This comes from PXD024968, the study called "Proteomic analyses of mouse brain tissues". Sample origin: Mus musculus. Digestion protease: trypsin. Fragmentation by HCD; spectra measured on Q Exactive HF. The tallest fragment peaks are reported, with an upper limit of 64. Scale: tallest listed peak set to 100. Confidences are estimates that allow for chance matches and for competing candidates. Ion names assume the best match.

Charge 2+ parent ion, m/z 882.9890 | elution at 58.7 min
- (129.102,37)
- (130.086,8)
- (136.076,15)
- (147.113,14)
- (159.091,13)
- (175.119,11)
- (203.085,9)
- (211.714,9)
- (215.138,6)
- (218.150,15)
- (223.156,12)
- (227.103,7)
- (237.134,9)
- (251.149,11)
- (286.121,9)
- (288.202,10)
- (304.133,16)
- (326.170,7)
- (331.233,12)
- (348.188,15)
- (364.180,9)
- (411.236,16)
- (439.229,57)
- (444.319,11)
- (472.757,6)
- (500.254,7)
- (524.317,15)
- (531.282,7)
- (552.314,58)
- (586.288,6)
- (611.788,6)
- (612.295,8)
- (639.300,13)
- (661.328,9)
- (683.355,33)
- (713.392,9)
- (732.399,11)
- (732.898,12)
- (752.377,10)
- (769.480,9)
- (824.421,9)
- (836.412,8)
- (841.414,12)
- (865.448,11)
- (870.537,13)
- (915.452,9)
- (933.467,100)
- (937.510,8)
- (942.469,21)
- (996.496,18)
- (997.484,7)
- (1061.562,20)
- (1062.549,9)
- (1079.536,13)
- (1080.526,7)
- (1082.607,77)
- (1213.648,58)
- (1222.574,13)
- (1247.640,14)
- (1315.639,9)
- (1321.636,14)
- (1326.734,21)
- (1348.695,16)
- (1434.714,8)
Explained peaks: 129.102 -> y1-H2O, 130.086 -> y1-NH3, 147.113 -> y1, 218.150 -> y2, 223.156 -> int HI-CO, 227.103 -> int PE, 237.134 -> int VH, 251.149 -> int HI, 326.170 -> int PEV, 331.233 -> y3, 411.236 -> a4, 439.229 -> b4, 444.319 -> y4, 524.317 -> a5, 552.314 -> b5, 611.788 -> b11++, 612.295 -> b11++ 13C, 639.300 -> int PDTPEV, 661.328 -> b12++, 683.355 -> b6, 732.399 -> y13++, 732.898 -> y13++ 13C, 769.480 -> y7, 870.537 -> y8, 1082.607 -> y10, 1213.648 -> y11, 1222.574 -> b11, 1321.636 -> b12, 1326.734 -> y12
Assignment: TTVHIMPDTPEVILAK
Confidence: high
Theoretical neutral mass: 1763.9492 Da; Bond coverage: 11 of 15; Neutral mass: 1763.963 Da